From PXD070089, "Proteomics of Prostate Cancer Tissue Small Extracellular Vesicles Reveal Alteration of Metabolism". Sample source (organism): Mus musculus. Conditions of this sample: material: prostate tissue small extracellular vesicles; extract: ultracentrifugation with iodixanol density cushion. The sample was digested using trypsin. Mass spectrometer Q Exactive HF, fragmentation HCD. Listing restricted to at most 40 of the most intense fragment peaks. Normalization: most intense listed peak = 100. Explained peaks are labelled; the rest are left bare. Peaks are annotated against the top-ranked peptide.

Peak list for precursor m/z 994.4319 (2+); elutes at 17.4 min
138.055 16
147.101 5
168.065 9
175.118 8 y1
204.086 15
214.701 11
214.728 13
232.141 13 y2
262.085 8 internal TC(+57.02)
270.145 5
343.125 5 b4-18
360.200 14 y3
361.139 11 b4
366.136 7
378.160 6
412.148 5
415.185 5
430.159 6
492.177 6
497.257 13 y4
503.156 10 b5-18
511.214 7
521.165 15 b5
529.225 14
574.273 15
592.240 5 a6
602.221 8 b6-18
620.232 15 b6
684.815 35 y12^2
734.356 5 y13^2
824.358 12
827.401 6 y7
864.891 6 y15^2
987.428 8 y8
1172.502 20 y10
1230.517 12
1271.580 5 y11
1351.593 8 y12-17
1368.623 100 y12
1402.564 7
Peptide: SGDTC(+57.02)VPVGQC(+57.02)GC(+57.02)LHQGR
Match confidence: 0.99
Modifications: carbamidomethylation on C5, carbamidomethylation on C11 and carbamidomethylation on C13; Chemical formula: C77H126N28O28S3; Intensity explained: 65%; Bonds covered: 12 of 17; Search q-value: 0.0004; Protein: Mucin-2 (Fcgbpl1, E9PVG8); Species: Mus musculus; Neutral mass: 1986.849 Da